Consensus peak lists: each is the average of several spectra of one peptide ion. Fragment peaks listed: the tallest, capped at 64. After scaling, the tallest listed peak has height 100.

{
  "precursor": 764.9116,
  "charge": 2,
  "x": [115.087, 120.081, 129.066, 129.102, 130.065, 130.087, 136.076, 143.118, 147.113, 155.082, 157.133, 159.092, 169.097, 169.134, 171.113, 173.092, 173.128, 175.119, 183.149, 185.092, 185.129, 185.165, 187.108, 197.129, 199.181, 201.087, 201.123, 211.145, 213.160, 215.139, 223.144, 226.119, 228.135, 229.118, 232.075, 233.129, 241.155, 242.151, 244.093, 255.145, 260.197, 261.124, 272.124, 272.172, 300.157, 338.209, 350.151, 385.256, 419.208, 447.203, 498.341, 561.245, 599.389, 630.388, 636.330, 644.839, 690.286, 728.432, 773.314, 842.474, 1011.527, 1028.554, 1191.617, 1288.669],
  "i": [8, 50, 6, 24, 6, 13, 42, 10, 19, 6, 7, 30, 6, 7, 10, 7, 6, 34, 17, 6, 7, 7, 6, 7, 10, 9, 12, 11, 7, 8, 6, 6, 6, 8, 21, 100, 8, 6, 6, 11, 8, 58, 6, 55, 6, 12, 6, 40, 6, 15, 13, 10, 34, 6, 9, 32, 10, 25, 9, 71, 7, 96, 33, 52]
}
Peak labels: [(175.119, "y1 +R"), (272.172, "y2 +P"), (385.256, "y3 +L"), (498.341, "y4 +I"), (599.389, "y5 +T"), (728.432, "y6 +E"), (842.474, "y7 +N"), (1028.554, "y8 +W"), (1191.617, "y9 +Y"), (1288.669, "y10 +P"), (644.839, "y10^2+"), (241.155, "b2 +[Formyl]-VI"), (338.209, "b3 +P"), (255.145, "y2-NH3"), (1011.527, "y8-NH3"), (636.330, "y10-NH3^2+"), (223.144, "b2-H2O"), (213.160, "a2"), (183.149, "IP-CO internal"), (197.129, "TI-H2O internal"), (211.145, "IP internal"), (215.139, "TI internal"), (233.129, "PY-CO internal"), (244.093, "NE internal"), (261.124, "PY internal"), (350.151, "YW internal"), (447.203, "PYW internal"), (561.245, "PYWN internal"), (690.286, "PYWNE internal"), (136.076, "imm Y"), (159.092, "imm W")]
ID: [Formyl]-VIPYWNETILPR (almost certain, 99%)
Modified residues: formylation on the N-terminus; Matched intensity: 72%; Bond coverage: 10 of 11; Protein: 2,3-bisphosphoglycerate-dependent phosphoglycerate mutase (gpmA, P62707); Protein's organism: Escherichia coli; Residues the ladder does not order: V1-I2

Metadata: Species: Escherichia coli. Precursors were fragmented using HCD.